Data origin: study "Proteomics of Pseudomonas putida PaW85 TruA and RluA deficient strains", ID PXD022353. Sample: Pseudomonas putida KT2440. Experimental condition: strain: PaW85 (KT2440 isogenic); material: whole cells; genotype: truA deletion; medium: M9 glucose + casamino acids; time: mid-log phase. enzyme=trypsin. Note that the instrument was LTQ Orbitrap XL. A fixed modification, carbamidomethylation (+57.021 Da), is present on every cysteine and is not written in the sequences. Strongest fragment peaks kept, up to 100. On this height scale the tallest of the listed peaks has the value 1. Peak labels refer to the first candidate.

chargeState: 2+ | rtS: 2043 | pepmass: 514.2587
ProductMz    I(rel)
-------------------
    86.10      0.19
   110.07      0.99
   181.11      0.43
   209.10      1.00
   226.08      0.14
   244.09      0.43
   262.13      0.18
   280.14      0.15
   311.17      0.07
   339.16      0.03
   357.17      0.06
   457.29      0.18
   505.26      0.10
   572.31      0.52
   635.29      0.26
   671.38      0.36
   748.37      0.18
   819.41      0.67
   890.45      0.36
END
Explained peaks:
| m/z | ion |
|---|---|
| 635.29 | y6 |
| 748.37 | y7 +I |
| 819.41 | y8 +A |
| 890.45 | y9 +A |
| 209.10 | b2 +HA |
| 280.14 | b3 +A |
| 262.13 | b3-H2O |
| 181.11 | a2 |
| 505.26 | p-H2O^2 |
| 86.10 | imm. L/I |
| 110.07 | imm. H |
Best match: HAAISAACAR (90%)
Molecular formula: C41H70N16O13S | Error: -0.0 ppm | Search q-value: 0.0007 | Source protein: Aspartate ammonia-lyase (aspA, Q88C45) | Residues: 79-88 | Protein's organism: Pseudomonas putida | Precursor neutral mass: 1026.503 Da | Order taken from the database: S5-R10